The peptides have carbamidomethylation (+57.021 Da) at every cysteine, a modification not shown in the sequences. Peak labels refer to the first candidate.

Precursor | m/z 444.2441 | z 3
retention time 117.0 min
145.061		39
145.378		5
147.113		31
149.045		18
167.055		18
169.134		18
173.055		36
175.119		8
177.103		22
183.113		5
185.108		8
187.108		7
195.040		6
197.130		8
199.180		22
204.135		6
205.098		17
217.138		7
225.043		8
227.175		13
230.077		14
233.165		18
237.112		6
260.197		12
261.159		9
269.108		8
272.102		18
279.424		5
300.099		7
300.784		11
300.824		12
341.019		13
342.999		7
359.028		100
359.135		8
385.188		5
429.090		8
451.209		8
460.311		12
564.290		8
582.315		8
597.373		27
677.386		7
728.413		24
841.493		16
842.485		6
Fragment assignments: 147.113 = y1 +K; 260.197 = y2 +L; 460.311 = y4 +TV; 597.373 = y5 +H; 728.413 = y6 +M; 841.493 = y7 +L; 173.055 = b2 +DG; 230.077 = b3 +G; 359.135 = b4-H2O; 145.061 = a2
Best match: DGGFLLMHTVLK
Confidence: confident
Modifications: none
Molecular formula: C61H99N15O16S
Calculated mass: 1329.7115 Da
Intensity explained: 32%
Backbone bonds with an ion: 8 of 11
Residues whose order the peaks leave open: D1-G2, F4-L5, T9-V10

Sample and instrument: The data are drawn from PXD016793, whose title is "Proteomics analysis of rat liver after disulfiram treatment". Taxonomy: Rattus norvegicus. The study asks how long-term dietary disulfiram changes the liver proteome in relation to its anti-obesity effects. Male Sprague-Dawley rats were fed standard diet alone or supplemented with a low or high dose of disulfiram for 12 weeks (8 per group). Livers were analysed by label-free proteomics. Recorded for this sample: strain: Sprague-Dawley; material: liver; treatment: disulfiram; dose: 100 mg/kg body weight; medium: standard diet; time: 12 weeks. The digest was prepared with trypsin. The measurements used Q Exactive as the mass spectrometer and HCD for fragmentation.